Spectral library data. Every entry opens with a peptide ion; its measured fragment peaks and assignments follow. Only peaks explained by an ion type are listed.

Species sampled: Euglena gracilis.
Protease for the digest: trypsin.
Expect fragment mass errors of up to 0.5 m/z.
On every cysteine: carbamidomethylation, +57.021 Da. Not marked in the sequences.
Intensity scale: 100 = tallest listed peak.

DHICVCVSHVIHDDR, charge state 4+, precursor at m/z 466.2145
978.46 | 22.4 "y8"; 754.37 | 40.8 "y6"; 748.82 | 20.5 "y12++"; 737.33 | 16.5 "y6-NH3"; 655.28 | 24.5 "y5"
625.25 | 100.0 "b5"; 619.27 | 32.9 "y10++"; 542.20 | 39.7 "y4"; 539.26 | 35.0 "y9++"; 526.18 | 21.6 "b4"
525.18 | 13.8 "y4-NH3 or b13+++"; 489.71 | 30.7 "y8++"; 486.22 | 17.4 "b8++"; 446.26 | 19.8 "y7++ or y11+++"; 405.14 | 40.5 "y3"
366.15 | 44.8 "b3"; 290.11 | 40.9 "y2"; 253.06 | 54.8 "b2"
ID confidence: very high

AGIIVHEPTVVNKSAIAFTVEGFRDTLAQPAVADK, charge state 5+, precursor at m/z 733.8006
1230.68 | 6.7 "b12"; 1116.63 | 11.1 "b11"; 1018.49 | 9.2 "y19++"; 980.18 | 15.2 "b28+++"; 918.48 | 11.5 "b9"
909.96 | 22.4 "y17++"; 895.42 | 13.4 "y9-NH3"; 858.93 | 11.8 "y16++"; 850.97 | 9.4 "b17++"; 809.39 | 22.7 "y15++"
782.39 | 6.8 "y8-NH3"; 744.87 | 13.7 "y14++"; 728.37 | 18.9 "y7"; 720.38 | 8.3 "b7"; 692.39 | 6.7 "a7"
601.31 | 6.7 "y6 13C"; 600.31 | 100.0 "y6"; 504.27 | 15.8 "y5 13C"; 503.27 | 73.7 "y5"; 454.20 | 7.8 "b5"
333.14 | 6.7 "y3"
ID confidence: very high

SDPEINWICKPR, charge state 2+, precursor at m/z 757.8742
1215.66 | 6.6 "y9"; 1086.59 | 5.3 "y8"; 1069.57 | 4.9 "y8-NH3"; 973.49 | 43.7 "y7"; 956.44 | 11.2 "y7-NH3"
859.48 | 9.2 "y6"; 842.34 | 6.8 "b7"; 673.35 | 27.6 "y5"; 657.32 | 100.0 "y10++"; 656.27 | 7.6 "b6"
561.26 | 7.3 "y4 13C"; 560.27 | 21.3 "y4"; 544.27 | 16.0 "y8++"; 542.22 | 10.7 "b5"; 514.22 | 6.8 "a5"
429.13 | 9.3 "b4"; 400.24 | 17.9 "y3"; 272.14 | 12.7 "y2 or a3"
ID confidence: very high

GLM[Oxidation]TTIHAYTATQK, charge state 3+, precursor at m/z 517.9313
1133.58 | 6.8 "y10"; 920.45 | 13.6 "y8 13C"; 919.45 | 28.0 "y8"; 841.40 | 6.0 "b8"; 783.39 | 4.2 "y7 13C"
782.38 | 27.1 "y7"; 712.35 | 8.0 "y6 13C"; 711.34 | 25.8 "y6"; 691.82 | 100.0 "y12++"; 682.31 | 32.7 "y12-H2O++"
630.31 | 12.6 "b12-H2O++"; 617.80 | 56.7 "y11++"; 608.79 | 12.1 "y11-H2O++"; 567.27 | 34.2 "y10++"; 548.27 | 12.5 "y5"
520.28 | 5.7 "b5"; 502.20 | 6.2 "b5-H2O"; 498.89 | 15.2 "y13+++"; 460.21 | 13.0 "y8++"; 447.23 | 9.8 "y4"
376.18 | 13.8 "y3"
ID confidence: very high

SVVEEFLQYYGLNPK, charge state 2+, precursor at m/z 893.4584
1243.65 | 14.2 "y10 13C"; 1242.66 | 23.0 "y10"; 1096.58 | 15.6 "y9 13C"; 1095.58 | 68.7 "y9"; 983.49 | 34.8 "y8 13C"
982.49 | 61.1 "y8"; 932.46 | 15.6 "b8"; 914.47 | 9.4 "b8-H2O"; 854.42 | 100.0 "y7"; 805.39 | 11.6 "b7 13C"
804.40 | 39.2 "b7"; 786.39 | 8.8 "b7-H2O"; 691.31 | 38.1 "y6 or b6"; 673.29 | 29.0 "b6-H2O"; 663.31 | 12.2 "a6"
621.80 | 14.9 "y10++"; 544.23 | 29.3 "b5"; 529.29 | 13.5 "y5 13C"; 528.29 | 62.7 "y5"; 526.22 | 11.4 "b5-H2O"
516.24 | 12.6 "a5"; 415.19 | 35.9 "b4"; 358.18 | 41.0 "y3"; 244.14 | 15.6 "y2"
ID confidence: very high